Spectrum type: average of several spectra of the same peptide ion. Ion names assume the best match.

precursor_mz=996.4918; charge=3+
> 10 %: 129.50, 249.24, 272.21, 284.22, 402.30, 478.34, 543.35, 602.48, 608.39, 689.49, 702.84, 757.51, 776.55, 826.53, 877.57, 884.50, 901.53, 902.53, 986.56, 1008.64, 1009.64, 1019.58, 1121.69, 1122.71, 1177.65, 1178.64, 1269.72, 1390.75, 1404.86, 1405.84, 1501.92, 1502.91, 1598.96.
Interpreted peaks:
y(4)	402.30
y(6)	602.48
y(7)	689.49
y(8)	776.55
y(9)	877.57
y(10)	1008.64
y(11)	1121.69
y(13)	1404.86
y(13) 2+	702.84
y(14)	1501.92
y(15)	1598.96
b(4)	543.35
b(4) 2+	272.21
b(6)	757.51
b(8)	901.53
b(10)	1177.65
b(7)-H2O	826.53
b(8)-NH3	884.50
a(2)	249.24
a(9)	986.56
b(8) M+1	902.53
y(10) M+1	1009.64
y(11) M+1	1122.71
b(10) M+1	1178.64
y(13) M+1	1405.84
y(14) M+1	1502.91
Assignment: EFHETISGLYPDPPPWIMTSSVTGLGR (0.99)
Elemental formula: C136H203N33O41S; Calculated monoisotopic mass: 2986.4535 Da; Matched intensity: 86%; Order not shown by the fragments: E1-E4, T5-I6, S7-G8, L9-Y10, P11-D12, P15-W16, V22-T23, G24-R27

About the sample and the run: Species sampled: Zea mays. Frag. method: HCD. Fragment tolerance: 0.5 m/z.